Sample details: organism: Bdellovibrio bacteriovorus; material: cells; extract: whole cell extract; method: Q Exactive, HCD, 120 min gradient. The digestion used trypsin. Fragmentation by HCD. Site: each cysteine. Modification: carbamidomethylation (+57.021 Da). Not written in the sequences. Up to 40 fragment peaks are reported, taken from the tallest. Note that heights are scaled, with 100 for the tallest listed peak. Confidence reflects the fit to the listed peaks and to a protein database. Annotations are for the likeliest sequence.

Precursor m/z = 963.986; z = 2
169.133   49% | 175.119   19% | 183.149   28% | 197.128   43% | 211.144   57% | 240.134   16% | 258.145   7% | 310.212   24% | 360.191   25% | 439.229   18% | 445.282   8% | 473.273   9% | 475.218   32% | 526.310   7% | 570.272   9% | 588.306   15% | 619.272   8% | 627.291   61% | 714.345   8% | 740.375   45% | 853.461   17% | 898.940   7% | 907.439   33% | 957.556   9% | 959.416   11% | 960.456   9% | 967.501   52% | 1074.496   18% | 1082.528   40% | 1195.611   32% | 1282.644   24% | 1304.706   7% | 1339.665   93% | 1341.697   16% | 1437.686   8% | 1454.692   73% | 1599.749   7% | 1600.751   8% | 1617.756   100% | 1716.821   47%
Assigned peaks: 175.119 -> y1 +R, 439.229 -> y3 +TY, 570.272 -> y4 +M, 627.291 -> y5 +G, 740.375 -> y6 +I, 853.461 -> y7 +I, 967.501 -> y8 +N, 1082.528 -> y9 +D, 1195.611 -> y10 +L, 1282.644 -> y11 +S, 1339.665 -> y12 +G, 1454.692 -> y13 +D, 1617.756 -> y14 +Y, 1716.821 -> y15 +V, 907.439 -> y16++ +P, 211.144 -> b2 +IP, 310.212 -> b3 +V, 473.273 -> b4 +Y, 588.306 -> b5 +D, 960.456 -> b9, 1599.749 -> y14-H2O, 714.345 -> b7-H2O, 183.149 -> a2, 445.282 -> a4, 169.133 -> internal-PV-CO, 197.128 -> internal-PV, 240.134 -> internal-GSL-H2O, 258.145 -> internal-GSL, 360.191 -> internal-PVY, 475.218 -> internal-PVYD, 619.272 -> internal-PVYDGS, 1600.751 -> y14-H2O isotope
Assignment: IPVYDGSLDNIIGMTYR - 99%
Mods: none | Theoretical neutral mass: 1925.9557 Da | Matched intensity: 92% | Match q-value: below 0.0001 | From protein: Mg2+ and Co2+ transporter (B9G79_13695, A0A1Z3NAS4) | Position in protein: 228-244 | Organism: Bdellovibrio bacteriovorus | Neutral mass: 1925.957 Da